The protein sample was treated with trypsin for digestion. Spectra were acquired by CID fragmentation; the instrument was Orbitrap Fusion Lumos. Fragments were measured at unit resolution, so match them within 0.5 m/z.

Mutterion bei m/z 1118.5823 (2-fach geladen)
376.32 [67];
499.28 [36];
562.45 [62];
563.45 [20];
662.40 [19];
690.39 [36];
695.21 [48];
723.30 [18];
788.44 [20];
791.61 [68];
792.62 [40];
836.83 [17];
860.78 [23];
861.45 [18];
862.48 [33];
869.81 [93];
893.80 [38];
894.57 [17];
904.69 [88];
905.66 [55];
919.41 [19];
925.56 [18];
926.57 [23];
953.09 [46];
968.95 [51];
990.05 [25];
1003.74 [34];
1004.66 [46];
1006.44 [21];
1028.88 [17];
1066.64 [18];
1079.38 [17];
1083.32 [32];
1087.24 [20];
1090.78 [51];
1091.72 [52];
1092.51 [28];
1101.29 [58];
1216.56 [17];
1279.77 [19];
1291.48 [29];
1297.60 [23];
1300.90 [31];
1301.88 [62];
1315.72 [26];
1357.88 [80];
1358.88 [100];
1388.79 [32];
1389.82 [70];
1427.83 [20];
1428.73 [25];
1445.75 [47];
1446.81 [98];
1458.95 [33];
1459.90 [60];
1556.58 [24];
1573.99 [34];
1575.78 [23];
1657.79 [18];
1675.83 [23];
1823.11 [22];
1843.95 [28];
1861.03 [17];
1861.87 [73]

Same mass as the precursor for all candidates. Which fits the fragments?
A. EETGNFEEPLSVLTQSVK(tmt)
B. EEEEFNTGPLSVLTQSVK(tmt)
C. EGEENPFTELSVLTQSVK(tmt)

Choice B (EEEEFNTGPLSVLTQSVK(tmt)). Tally of matched b and y ions: 10 for A, 13 for B and 9 for C.

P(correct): 99%
Fragment ions: 376.32 is y(1); 499.28 is b(4)-H2O; 562.45 is y(3); 563.45 is y(3) iso1; 690.39 is y(4); 791.61 is y(5); 792.62 is y(5) iso1; 860.78 is y(14) 2+; 861.45 is b(7)-H2O; 904.69 is y(6); 905.66 is y(6) iso1; 919.41 is b(8)-NH3; 1003.74 is y(7); 1090.78 is y(8); 1216.56 is b(11)-NH3; 1300.90 is y(10); 1315.72 is b(12)-NH3; 1357.88 is y(11); 1427.83 is b(13)-H2O; 1428.73 is b(13)-NH3; 1445.75 is b(13); 1458.95 is y(12); 1657.79 is b(15)-NH3; 1843.95 is b(17)-NH3; 1861.03 is b(17)